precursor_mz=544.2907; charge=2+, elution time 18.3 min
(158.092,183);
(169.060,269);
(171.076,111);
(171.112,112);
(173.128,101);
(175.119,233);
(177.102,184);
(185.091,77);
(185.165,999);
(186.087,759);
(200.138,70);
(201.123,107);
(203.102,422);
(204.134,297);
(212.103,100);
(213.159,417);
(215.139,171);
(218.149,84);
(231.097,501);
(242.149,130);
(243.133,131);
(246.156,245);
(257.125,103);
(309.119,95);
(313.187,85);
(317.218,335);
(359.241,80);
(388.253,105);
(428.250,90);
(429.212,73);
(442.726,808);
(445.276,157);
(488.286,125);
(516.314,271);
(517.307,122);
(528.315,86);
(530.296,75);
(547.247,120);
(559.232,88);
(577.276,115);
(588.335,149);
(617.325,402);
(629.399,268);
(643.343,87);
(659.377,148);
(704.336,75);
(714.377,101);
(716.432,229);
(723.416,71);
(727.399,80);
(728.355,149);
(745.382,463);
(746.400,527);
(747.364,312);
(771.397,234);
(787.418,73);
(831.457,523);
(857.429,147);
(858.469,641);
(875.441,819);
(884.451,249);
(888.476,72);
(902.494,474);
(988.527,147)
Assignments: 175.119 = y1 +R; 246.156 = y2 +A; 547.247 = y5 +DAD; 747.364 = y7 +SL; 213.159 = b2 +VL; 428.250 = b4 +QS; 727.399 = b7 +LDA; 158.092 = y1-17; 429.212 = y8-18^2; 185.165 = a2
Best candidate: VLQSLDADAR, strong, 90%
Mods: none | Chemical formula: C45H78N14O17 | Bond coverage: 7 of 9
Probable second peptide in the scan: ANANSLAQLGK (2+), giving 186.087 = b2; 204.134 = y2; 257.125 = b3; 317.218 = y3; 445.276 = y4; 516.314 = y5; 629.399 = y6; 716.432 = y7

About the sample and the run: The specimen is from Nicotiana benthamiana. Experimental condition: material: leaf; treatment: biotin labelling; time: 30 min; extract: streptavidin enrichment of biotinylated proteins. Peptides were generated by digestion with trypsin. The instrument was Q Exactive, and the fragmentation method was HCD.